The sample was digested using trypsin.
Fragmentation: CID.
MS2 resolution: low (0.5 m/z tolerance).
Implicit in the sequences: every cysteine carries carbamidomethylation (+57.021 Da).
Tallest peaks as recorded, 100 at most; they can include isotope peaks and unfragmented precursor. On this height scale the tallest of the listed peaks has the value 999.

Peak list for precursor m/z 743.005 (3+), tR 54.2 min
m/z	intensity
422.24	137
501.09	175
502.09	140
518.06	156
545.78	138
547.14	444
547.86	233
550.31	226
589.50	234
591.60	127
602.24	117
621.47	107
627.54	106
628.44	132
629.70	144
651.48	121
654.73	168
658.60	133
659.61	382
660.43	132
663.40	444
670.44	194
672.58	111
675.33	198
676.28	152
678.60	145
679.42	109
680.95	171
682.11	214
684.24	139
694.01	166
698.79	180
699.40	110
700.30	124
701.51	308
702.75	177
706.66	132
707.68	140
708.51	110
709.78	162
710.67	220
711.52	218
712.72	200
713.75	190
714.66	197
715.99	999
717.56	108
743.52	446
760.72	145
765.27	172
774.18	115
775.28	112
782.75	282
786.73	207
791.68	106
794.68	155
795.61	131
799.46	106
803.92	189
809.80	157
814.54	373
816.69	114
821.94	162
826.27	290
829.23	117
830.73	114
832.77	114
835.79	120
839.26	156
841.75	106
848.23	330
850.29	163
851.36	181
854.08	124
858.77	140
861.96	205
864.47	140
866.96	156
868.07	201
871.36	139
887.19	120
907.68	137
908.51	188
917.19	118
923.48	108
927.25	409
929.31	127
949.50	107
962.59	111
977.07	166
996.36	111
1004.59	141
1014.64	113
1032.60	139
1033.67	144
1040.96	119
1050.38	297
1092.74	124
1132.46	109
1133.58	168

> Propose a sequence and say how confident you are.
EEAYQQDWSQNNALQFQK
Match probability: 0.99
Could also be: n/a

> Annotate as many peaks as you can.
y3: 422.24
y4: 550.31
y5: 663.40
y7: 848.23
y8: 962.59
y9++: 545.78
y10++: 589.50
y13++: 803.92
y14++: 868.07
y15++: 949.50
b7: 864.47
b8: 1050.38
b16++: 977.07